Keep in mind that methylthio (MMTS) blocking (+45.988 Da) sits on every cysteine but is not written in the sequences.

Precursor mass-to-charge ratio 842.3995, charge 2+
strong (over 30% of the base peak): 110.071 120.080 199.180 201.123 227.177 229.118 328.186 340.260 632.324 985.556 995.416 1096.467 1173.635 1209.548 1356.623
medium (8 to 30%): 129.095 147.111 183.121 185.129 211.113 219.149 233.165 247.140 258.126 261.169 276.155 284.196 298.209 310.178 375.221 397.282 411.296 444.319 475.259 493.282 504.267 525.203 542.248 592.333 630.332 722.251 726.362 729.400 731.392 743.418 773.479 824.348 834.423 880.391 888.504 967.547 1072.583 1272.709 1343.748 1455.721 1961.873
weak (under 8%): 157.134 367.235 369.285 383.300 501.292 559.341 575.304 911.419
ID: EVVFLTDCVGAEVEK (0.99)
Modified residues: only the fixed ones; Chemical formula: C73H118N16O25S2; Monoisotopic mass: 1682.7895 Da; Precursor error: -3.0 ppm; Share of listed intensity explained: 43%; Backbone bonds with an ion: 13 of 14; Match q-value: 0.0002; Measured neutral mass: 1682.784 Da; Residues whose order the peaks leave open: E1-V2
Assignments:
m/z 120.08: imm. F
m/z 147.11: y(1)
m/z 201.12: a(2)
m/z 229.12: b(2)
m/z 276.16: y(2)
m/z 310.18: b(3)-H2O
m/z 328.19: b(3)
m/z 375.22: y(3)
m/z 475.26: b(4)
m/z 504.27: y(4)
m/z 575.30: y(5)
m/z 632.32: y(6)
m/z 731.39: y(7)
m/z 880.39: y(8)
m/z 995.42: y(9)
m/z 1096.47: y(10)
m/z 1209.55: y(11)
m/z 1356.62: y(12)

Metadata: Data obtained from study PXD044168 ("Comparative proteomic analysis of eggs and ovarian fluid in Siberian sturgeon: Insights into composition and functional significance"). Sample: Acipenser baerii. Enzyme: trypsin. What were the spectra measured on? Orbitrap Exploris 480.